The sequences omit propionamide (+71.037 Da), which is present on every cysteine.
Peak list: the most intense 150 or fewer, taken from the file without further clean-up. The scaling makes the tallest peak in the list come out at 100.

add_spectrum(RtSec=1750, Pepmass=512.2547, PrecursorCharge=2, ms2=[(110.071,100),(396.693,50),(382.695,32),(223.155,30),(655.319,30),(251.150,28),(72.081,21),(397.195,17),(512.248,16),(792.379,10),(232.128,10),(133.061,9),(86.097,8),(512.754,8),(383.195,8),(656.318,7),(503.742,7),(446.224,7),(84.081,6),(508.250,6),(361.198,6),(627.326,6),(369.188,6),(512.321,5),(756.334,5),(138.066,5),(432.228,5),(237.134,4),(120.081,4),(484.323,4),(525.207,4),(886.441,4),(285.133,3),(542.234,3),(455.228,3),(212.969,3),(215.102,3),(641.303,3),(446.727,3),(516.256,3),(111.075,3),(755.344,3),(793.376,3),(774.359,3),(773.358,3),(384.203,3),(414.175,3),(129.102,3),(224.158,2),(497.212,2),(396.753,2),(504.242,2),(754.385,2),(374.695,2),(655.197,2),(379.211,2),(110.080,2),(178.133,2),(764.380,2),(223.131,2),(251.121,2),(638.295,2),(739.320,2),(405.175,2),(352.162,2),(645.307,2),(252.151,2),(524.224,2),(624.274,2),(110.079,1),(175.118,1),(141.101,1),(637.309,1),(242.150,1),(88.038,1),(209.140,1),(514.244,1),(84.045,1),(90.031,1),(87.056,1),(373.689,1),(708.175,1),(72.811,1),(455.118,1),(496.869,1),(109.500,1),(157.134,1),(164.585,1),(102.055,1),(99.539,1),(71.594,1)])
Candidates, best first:
* HLQEFHVN (confidence 99%)
Modified residues: none; Molecular formula: C46H66N14O13; Theoretical neutral mass: 1022.4934 Da; Mass error: +1.4 ppm; Explained intensity: 74%; Cleavages seen: 7 of 7; From protein: Galactose mutarotase (GALM, Q5EA79); Taxon: Bos taurus; Observed mass: 1022.495 Da; Stretches of unproven order: none
Peak assignments:
  110.071 imm H
  396.693 b6++
  223.155 a2+
  655.319 b5+
  251.150 b2+
  72.081 imm V
  397.195 b6++ iso1
  792.379 b6+
  232.128 y2+
  133.061 y1+
  86.097 imm L/I
  656.318 b5+ iso1
  503.742 precursor-NH3++
  446.224 b7++
  508.250 b4+
  361.198 b3-H2O+
  627.326 a5+
  369.188 y3+
  756.334 y6-NH3+
  237.134 int(HV)
  120.081 imm F
  886.441 y7+
  285.133 int(FH)
  542.234 int(QEFH)
  215.102 y2-NH3+
  446.727 b7++ iso1
  516.256 y4+
  111.075 imm H iso1
  755.344 y6-H2O+
  793.376 b6+ iso1
  773.358 y6+
  384.203 int(FHV)
  414.175 int(EFH)
  224.158 a2+ iso1
  504.242 precursor-NH3++ iso1
  379.211 b3+
  764.380 a6+
  638.295 b5-NH3+
  405.175 int(QEF)
  352.162 y3-NH3+
  252.151 b2+ iso1
  637.309 b5-H2O+
  242.150 int(LQ)
  209.140 int(HV-CO)
  84.045 imm E-H2O
  87.056 imm N
  102.055 imm E

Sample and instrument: The specimen is from Bos taurus. Digestion was done with trypsin. Instrument: Q Exactive HF.